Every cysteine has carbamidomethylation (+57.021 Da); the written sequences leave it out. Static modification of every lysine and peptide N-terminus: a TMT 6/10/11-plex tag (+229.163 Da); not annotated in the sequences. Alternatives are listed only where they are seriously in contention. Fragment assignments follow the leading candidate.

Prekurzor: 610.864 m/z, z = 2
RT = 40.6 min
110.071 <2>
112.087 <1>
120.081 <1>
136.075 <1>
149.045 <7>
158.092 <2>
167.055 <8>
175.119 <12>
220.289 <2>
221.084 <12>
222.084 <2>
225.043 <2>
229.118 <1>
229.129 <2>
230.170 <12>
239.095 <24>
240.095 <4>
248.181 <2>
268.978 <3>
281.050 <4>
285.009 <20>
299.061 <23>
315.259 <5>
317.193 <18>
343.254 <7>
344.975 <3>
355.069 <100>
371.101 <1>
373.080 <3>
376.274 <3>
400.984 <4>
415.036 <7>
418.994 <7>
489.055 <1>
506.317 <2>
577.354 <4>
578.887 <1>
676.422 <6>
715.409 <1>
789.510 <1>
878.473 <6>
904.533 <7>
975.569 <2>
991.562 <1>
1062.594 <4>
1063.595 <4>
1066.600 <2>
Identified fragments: 112.087 -> immonium R-NH3 | 136.075 -> immonium Y | 158.092 -> y1-NH3 | 175.119 -> y1 | 229.129 -> y2-NH3 | 230.170 -> intact tag | 315.259 -> a1 | 317.193 -> y3 | 343.254 -> b1 | 506.317 -> b2 | 577.354 -> b3 | 676.422 -> b4 | 715.409 -> y7 | 789.510 -> b5 | 878.473 -> y8 | 904.533 -> b6 | 975.569 -> b7
Sequence: IYAVIDAAR
Probability correct: 0.99
Elemental formula: C53[13C]4H94N13[15N]O15; Theoretical neutral mass: 1219.7128 Da; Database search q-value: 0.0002; Order not shown by the fragments: none

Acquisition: Species sampled: Oceanidesulfovibrio marinus. The protein sample was treated with trypsin for digestion. Recorded with HCD fragmentation (instrument: Q Exactive Plus).